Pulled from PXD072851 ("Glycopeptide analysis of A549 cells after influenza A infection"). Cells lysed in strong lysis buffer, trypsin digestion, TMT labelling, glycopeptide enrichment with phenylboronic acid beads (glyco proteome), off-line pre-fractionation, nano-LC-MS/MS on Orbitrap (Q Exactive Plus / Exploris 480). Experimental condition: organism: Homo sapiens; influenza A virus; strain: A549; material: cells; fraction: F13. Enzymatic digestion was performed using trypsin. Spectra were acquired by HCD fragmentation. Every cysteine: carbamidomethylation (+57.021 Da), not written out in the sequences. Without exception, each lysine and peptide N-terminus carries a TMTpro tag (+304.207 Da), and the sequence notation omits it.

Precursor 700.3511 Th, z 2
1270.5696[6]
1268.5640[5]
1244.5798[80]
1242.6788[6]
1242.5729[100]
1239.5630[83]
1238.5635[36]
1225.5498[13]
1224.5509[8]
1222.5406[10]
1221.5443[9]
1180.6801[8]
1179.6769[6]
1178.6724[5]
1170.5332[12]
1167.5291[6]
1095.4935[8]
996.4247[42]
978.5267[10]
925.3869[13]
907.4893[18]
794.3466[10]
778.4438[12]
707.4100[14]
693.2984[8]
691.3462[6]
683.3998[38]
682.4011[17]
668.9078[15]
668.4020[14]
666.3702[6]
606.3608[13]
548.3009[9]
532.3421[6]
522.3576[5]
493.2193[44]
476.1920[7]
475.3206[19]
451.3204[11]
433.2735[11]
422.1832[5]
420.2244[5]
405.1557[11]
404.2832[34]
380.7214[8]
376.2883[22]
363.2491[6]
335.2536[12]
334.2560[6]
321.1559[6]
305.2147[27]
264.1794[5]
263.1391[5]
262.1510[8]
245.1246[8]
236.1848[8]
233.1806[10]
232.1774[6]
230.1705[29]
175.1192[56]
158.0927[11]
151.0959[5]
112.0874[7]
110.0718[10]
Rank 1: VAMTAEACSR
Match probability: 99%
PTMs: only the fixed ones | Formula: C50[13C]7H99N15[15N]2O19S2 | Monoisotopic mass: 1398.6920 Da | Matched intensity: 39% | Bond coverage: 9 of 9 | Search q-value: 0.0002 | From protein: TNF receptor-associated factor 2 (TRAF2, Q12933) | Stretches of unproven order: none
Interpreted peaks: y1 (175.1192); y4 (493.2193); y9 (996.4247); b1 (404.2832); whole tag (305.2147); a1 (376.2883); b2 (475.3206); b6 (907.4893); b4 (707.4100); b3 (606.3608); y8 (925.3869); b5 (778.4438); y3-NH3 (405.1557); y1-NH3 (158.0927); y7 (794.3466); b7 (978.5267); y2-NH3 (245.1246); y6 (693.2984); y2 (262.1510); imm(R-NH3) (112.0874); y4-NH3 (476.1920); precursor-H2O(2+) (691.3462); y3 (422.1832)